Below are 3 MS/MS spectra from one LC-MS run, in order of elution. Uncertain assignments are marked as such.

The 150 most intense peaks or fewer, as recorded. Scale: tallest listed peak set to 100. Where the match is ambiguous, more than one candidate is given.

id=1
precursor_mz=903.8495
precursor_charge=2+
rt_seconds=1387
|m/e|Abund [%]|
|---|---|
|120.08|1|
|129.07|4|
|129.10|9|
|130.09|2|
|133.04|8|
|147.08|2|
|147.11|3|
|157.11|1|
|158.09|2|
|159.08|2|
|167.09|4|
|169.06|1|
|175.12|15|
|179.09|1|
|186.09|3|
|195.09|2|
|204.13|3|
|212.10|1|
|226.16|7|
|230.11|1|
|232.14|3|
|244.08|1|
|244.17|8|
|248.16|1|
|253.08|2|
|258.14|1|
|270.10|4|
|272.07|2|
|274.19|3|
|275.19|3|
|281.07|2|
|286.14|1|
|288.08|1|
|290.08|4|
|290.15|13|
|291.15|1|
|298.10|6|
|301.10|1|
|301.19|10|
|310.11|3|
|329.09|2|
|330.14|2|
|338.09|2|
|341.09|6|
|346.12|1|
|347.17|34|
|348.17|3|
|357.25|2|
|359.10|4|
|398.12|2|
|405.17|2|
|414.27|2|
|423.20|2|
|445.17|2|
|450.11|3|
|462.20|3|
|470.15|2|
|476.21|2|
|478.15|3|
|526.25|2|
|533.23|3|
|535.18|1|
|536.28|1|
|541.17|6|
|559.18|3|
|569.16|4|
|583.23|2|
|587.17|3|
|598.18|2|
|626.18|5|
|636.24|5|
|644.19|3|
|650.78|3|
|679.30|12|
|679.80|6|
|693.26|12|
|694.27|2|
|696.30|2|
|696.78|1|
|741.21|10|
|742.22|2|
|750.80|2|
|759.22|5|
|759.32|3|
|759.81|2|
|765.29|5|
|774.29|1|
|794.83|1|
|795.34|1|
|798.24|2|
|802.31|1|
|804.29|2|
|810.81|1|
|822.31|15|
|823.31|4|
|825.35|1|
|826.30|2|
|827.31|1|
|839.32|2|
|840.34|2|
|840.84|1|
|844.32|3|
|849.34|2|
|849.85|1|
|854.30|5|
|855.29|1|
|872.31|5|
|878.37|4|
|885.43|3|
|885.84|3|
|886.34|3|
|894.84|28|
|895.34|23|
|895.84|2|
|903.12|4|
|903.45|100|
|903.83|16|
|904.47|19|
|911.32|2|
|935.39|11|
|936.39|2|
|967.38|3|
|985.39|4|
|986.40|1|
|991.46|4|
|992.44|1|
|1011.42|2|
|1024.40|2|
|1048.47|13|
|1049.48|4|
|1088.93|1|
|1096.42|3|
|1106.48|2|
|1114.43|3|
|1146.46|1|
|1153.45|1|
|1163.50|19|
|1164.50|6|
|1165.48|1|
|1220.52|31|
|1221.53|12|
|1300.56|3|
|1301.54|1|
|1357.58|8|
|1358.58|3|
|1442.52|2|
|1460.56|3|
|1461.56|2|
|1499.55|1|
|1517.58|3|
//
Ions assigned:
  347.17 y2
  1220.52 y10
  894.84 precursor-H2O++
  895.34 precursor-H2O++ isotope
  1163.50 y9
  822.31 y6
  175.12 y1
  1048.47 y8
  1221.53 y10 isotope
  693.26 y5
  679.30 y11++
  935.39 y7
  741.21 b6-H2O
  133.04 C(cam) immonium
  1357.58 y11
  1164.50 y9 isotope
  679.80 y11++ isotope
  298.10 int. C(+57.02)H
  872.31 b7
  626.18 b5-H2O
  759.22 b6
  854.30 b7-H2O
  1049.48 y8 isotope
  270.10 int. C(+57.02)H-CO
  290.08 b2
  167.09 int. HG-CO
  985.39 b8
  569.16 b4-H2O
  823.31 y6 isotope
  967.38 b8-H2O
  1358.58 y11 isotope
  462.20 y3
  310.11 int. HGD
  644.19 b5
  587.17 b4
  450.11 b3
  559.18 a4
  1096.42 b9-H2O
  533.23 y4
  1114.43 b9
  348.17 y2 isotope
  839.32 y13++
  1442.52 b12-H2O
  195.09 int. HG
  936.39 y7 isotope
  330.14 y2-NH3
  895.84 precursor-H2O++ 2nd isotope
  694.27 y5 isotope
  272.07 b2-H2O
  750.80 y12-NH3++
  445.17 y3-NH3
  804.29 y6-H2O
  158.09 y1-NH3
  470.15 int. C(+57.02)HGD
  286.14 int. GDL
  157.11 y1-H2O
  288.08 int. DD(+57.02)
Possible sequences: {"EC(+57.02)C(+57.02)HGDLLEC(+57.02)ADD(+57.02)R": 0.70}

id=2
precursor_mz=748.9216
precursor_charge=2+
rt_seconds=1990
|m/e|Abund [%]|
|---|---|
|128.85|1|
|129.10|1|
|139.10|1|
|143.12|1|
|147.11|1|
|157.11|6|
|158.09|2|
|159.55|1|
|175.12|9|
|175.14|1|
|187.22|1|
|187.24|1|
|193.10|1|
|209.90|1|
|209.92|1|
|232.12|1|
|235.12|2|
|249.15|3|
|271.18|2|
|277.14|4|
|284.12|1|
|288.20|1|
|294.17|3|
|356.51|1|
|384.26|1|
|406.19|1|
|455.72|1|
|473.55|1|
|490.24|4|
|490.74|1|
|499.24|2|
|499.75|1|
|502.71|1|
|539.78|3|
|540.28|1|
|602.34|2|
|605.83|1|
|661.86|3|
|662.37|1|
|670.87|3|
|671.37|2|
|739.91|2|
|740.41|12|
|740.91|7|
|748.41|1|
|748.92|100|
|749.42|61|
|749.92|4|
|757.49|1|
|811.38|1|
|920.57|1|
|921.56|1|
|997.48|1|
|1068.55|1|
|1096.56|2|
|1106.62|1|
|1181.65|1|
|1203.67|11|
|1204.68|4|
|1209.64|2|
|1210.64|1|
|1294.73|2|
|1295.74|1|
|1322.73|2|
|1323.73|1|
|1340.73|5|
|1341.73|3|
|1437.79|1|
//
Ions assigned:
  748.92 precursor++
  749.42 precursor++ isotope
  740.41 precursor-NH3++
  1203.67 y10
  175.12 y1
  740.91 precursor-NH3++ isotope
  157.11 y1-H2O
  1340.73 y11
  1204.68 y10 isotope
  490.24 b8-H2O++
  749.92 precursor++ 2nd isotope
  277.14 b2-NH3
  539.78 b9-H2O++
  661.86 b11++
  294.17 b2
  1341.73 y11 isotope
  670.87 y11++
  235.12 int. HP
  1294.73 a11
  1322.73 b11
  1209.64 b10
  602.34 y10++
  739.91 precursor-H2O++
  671.37 y11++ isotope
  1096.56 b9
  271.18 y2-NH3
  499.24 b8++
  158.09 y1-NH3
  662.37 b11++ isotope
  284.12 int. PE(+57.02)
  1323.73 b11 isotope
  540.28 b9-H2O++ isotope
  920.57 y8
  384.26 y3-NH3
  1295.74 a11 isotope
  1181.65 a10
  490.74 b8-H2O++ isotope
  455.72 b7++
  1210.64 b10 isotope
  1068.55 a9
  406.19 b6++
  499.75 b8++ isotope
  811.38 b6
  1106.62 y9
  997.48 b8
  757.49 y7
  288.20 y2
Possible sequences: {"RHPE(+57.02)YAVSVLLR": 0.90}
Precursor mass error: +1.8 ppm

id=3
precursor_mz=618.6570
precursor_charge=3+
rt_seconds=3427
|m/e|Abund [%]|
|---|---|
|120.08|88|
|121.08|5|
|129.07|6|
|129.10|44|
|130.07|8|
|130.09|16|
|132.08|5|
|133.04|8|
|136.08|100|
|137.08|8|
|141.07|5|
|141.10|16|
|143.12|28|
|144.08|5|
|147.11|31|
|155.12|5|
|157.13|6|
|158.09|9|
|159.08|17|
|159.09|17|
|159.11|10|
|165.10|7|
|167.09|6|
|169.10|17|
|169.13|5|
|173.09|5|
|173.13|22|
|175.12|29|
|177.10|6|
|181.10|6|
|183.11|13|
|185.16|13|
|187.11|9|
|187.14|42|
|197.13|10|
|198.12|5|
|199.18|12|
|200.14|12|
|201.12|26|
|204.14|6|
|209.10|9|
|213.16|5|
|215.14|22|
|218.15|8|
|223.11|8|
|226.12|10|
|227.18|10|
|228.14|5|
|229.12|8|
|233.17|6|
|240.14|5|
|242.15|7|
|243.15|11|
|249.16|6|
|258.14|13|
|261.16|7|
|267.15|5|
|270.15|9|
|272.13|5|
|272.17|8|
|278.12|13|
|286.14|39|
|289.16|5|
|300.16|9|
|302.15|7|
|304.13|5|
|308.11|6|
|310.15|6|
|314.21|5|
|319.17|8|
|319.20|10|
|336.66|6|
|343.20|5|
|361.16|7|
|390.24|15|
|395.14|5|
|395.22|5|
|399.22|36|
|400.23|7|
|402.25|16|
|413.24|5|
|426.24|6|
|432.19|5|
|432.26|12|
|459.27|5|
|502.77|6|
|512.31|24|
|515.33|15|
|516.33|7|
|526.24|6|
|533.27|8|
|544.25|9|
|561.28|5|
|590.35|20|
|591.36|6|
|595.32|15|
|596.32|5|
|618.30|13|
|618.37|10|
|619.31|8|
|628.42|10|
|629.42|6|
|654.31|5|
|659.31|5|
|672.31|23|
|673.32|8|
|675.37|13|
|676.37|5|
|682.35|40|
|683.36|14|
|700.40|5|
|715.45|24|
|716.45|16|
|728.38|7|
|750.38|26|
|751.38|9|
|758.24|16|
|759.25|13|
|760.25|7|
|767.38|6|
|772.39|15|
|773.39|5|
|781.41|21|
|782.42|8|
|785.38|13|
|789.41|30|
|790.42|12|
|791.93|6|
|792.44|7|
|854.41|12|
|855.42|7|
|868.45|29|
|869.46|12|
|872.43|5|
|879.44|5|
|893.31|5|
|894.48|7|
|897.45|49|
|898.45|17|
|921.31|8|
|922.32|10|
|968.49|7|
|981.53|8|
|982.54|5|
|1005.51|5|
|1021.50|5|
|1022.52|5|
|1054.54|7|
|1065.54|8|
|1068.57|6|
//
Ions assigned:
  136.08 Y immonium
  120.08 F immonium
  897.45 y8
  129.10 a1
  286.14 b2
  399.22 b3
  147.11 y1
  789.41 b6
  868.45 b7-H2O
  750.38 y7
  201.12 y2-NH3
  512.31 b4
  590.35 y6
  898.45 y8 isotope
  169.10 int. PA
  141.10 int. PA-CO
  130.09 y1-NH3
  390.24 y4
  772.39 b6-NH3
  258.14 a2
  675.37 b5
  278.12 int. YN
  869.46 b7-H2O isotope
  199.18 int. LL-CO
  790.42 b6 isotope
  200.14 y2-H2O
  319.20 y3
  227.18 int. LL
  187.11 y4-NH3++
  751.38 y7 isotope
  1065.54 y10
  133.04 C(cam) immonium
  533.27 y10++
  218.15 y2
  137.08 Y immonium isotope
  968.49 y9
  400.23 b3 isotope
  361.16 int. C(+57.02)SL
  728.38 y13++
  308.11 int. FC(+57.02)
  591.36 y6 isotope
  121.08 F immonium isotope
  879.44 y8-H2O
  676.37 b5 isotope
  773.39 b6-NH3 isotope
  395.14 int. FC(+57.02)S
  432.19 int. C(+57.02)SLA
  173.09 int. AT
Possible sequences: {"(+57.02)-VELLYNPAFC(+57.02)SLATAK": 0.50, "VE(+57.02)LLYNPAFC(+57.02)SLATAK": 0.20}

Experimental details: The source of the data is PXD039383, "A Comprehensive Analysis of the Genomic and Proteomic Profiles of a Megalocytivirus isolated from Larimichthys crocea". Source species: Megalocytivirus sp. Lysis in urea/SDS buffer, reduction with DTT, alkylation with iodoacetamide, acetone precipitation, trypsin digestion, C18 desalting; nanoLC C18 with Q Exactive HF, data-dependent acquisition, m/z 350-1500. Recorded for this sample: strain: FD201807; material: supernatant of virus-infected cells; genome: OQ475017. The protein sample was treated with trypsin for digestion. Fragmentation by HCD; spectra measured on Q Exactive HF.